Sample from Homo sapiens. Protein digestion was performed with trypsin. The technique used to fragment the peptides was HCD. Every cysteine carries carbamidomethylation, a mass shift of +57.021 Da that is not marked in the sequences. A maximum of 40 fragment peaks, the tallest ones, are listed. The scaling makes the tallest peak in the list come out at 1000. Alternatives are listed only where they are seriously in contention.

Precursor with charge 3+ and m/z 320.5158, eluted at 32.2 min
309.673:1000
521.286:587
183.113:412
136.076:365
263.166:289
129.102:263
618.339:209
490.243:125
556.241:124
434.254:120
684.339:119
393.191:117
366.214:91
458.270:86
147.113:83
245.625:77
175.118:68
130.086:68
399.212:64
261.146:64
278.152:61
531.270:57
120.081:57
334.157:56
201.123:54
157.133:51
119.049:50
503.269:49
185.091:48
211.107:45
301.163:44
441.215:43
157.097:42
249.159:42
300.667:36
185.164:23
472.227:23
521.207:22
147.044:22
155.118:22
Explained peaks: 309.673 -> y5 2+, 521.286 -> y4, 129.102 -> y1-H2O, 618.339 -> y5, 434.254 -> y3, 366.214 -> y6 2+, 147.113 -> y1, 130.086 -> y1-NH3, 261.146 -> y4 2+, 201.123 -> a2, 185.091 -> internal PS, 211.107 -> b2-H2O, 301.163 -> y5-NH3 2+, 157.097 -> internal PS-CO, 300.667 -> y5-H2O 2+
Peptide matches: {"EVLPSMRK": "99%"}
PTMs: none
Formula: C41H74N12O12S
Calculated monoisotopic mass: 958.5270 Da
Explained intensity: 53%
Protein match: G1/S-specific cyclin-D1 (CCND1, P24385)
Position in protein: 51-58
Order taken from the database: E1-V2, M6-R7